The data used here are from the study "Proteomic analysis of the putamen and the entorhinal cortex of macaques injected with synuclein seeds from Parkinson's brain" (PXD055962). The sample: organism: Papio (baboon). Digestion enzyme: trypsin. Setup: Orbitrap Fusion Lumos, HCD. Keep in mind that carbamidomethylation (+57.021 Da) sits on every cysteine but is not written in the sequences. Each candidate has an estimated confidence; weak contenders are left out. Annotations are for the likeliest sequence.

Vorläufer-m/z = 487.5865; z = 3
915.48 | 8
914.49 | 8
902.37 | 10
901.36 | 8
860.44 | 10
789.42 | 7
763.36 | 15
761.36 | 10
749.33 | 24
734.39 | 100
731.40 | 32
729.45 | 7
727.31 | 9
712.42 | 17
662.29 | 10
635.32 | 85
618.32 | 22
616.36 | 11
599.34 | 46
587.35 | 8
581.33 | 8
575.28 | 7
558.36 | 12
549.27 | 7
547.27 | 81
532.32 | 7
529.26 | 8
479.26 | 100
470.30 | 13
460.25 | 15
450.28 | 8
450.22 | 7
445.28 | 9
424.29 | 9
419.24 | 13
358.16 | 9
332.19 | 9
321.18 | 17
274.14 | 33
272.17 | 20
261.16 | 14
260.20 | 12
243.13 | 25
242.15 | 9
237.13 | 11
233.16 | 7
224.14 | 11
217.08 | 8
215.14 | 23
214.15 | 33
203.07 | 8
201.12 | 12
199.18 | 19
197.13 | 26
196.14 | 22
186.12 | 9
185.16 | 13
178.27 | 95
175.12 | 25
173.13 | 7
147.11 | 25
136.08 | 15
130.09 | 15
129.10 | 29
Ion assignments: 147.11 y1 +K; 321.18 y3 +SS; 450.22 y4 +E; 547.27 y5 +P; 274.14 y5++; 662.29 y6 +D; 749.33 y7 +S; 470.30 b4; 599.34 b5 +E; 712.42 b6 +L; 914.49 b8 +SD; 129.10 y1-H2O; 130.09 y1-NH3; 529.26 y5-H2O; 581.33 b5-H2O; 358.16 LDE internal
Best candidate: KLLDELSDPESSK
Match probability: 0.99
Mods: none
Calculated monoisotopic mass: 1459.7406 Da
Measured neutral mass: 1459.738 Da